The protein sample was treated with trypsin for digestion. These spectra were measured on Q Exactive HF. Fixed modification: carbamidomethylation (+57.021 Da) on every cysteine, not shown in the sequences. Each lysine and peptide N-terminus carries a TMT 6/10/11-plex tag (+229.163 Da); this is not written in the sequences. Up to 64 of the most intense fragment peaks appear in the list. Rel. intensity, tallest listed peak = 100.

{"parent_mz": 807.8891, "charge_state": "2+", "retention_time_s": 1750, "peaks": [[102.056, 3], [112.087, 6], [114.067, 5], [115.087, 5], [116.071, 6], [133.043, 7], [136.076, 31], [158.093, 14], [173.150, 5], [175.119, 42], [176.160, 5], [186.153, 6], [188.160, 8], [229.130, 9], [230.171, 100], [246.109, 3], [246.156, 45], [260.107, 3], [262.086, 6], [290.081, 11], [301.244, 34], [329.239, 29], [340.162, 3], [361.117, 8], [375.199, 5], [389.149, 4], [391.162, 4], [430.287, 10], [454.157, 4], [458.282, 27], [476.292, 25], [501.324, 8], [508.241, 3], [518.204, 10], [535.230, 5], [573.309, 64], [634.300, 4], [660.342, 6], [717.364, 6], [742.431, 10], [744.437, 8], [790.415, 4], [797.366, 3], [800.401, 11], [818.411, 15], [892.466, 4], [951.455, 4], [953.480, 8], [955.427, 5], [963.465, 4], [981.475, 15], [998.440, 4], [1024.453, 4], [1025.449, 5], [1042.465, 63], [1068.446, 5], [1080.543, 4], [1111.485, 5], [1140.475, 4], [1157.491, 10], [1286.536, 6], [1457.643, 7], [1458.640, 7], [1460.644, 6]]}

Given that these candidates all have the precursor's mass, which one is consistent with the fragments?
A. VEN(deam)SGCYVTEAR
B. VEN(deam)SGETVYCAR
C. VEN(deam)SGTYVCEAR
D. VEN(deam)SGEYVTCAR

Option: C; peptide: VEN(deam)SGTYVCEAR. b and y ion matches: 12 for A, 11 for B, 18 for C and 11 for D.

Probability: 0.99
Annotation:
175.12: y1
246.16: y2
375.20: y3
535.23: y4
634.30: y5
797.37: y6
955.43: y8
1042.47: y9
1157.49: y10
1286.54: y11
329.24: b1
458.28: b2
573.31: b3
660.34: b4
717.36: b5
818.41: b6
981.48: b7
1080.54: b8
158.09: y1-NH3
229.13: y2-NH3
518.20: y4-NH3
1024.45: y9-H2O
1140.48: y10-NH3
800.40: b6-H2O
963.47: b7-H2O
301.24: a1
430.29: a2
790.42: a6
953.48: a7
246.11: int(SGT)
260.11: int(VC)
262.09: int(CE-CO)
290.08: int(CE)
361.12: int(CEA)
389.15: int(VCE)
102.06: immonium E
112.09: immonium R-NH3
133.04: immonium C(cam)
136.08: immonium Y
230.17: cleaved tag
1025.45: y9-H2O isotope